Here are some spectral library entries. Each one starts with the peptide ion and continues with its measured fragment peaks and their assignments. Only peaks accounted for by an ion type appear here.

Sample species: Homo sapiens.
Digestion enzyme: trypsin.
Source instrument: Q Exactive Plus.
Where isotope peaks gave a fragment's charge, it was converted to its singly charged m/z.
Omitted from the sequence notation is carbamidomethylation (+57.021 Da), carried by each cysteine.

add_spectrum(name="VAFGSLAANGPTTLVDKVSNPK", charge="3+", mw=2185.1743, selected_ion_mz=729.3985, peakList={120.081: (36, "imm F"), 129.102: (21, "y1-H2O+"), 143.117: (15, "a2+"), 147.112: (5, "y1+"), 171.113: (22, "b2+"), 173.128: (1, "SL-CO internal"), 187.144: (6, "TL-CO internal"), 201.123: (2, "SL internal"), 205.097: (3, "FG internal"), 215.138: (5, "TL internal"), 244.165: (10, "y2+"), 274.119: (3, "FGS-H2O internal"), 276.133: (3, "AFG internal"), 292.129: (8, "FGS internal"), 318.180: (4, "b3+"), 329.182: (1, "GSLA internal"), 343.197: (6, "VDK internal"), 363.165: (2, "AFGS internal"), 444.225: (1, "b5-H2O+"), 445.239: (3, "y4+"), 544.307: (1, "y5+"), 557.305: (2, "b6-H2O+"), 672.403: (2, "y6+"), 723.391: (2, "p-H2O+++"), 762.410: (2, "y15-NH3++"), 787.427: (6, "y7+"), 862.975: (19, "y17++"), 868.484: (2, "y8-H2O+"), 886.501: (7, "y8+"), 906.497: (10, "y18++"), 926.499: (4, "y19-NH3++"), 926.994: (6, "y19-NH3++ isotope"), 935.012: (18, "y19++"), 1000.025: (3, "y20-NH3++"), 1298.721: (17, "y12+"), 1355.748: (23, "y13+"), 1469.792: (35, "y14+"), 1540.831: (83, "y15+"), 1611.868: (100, "y16+"), 2016.076: (26, "y20+")})
Estimated probability: 99%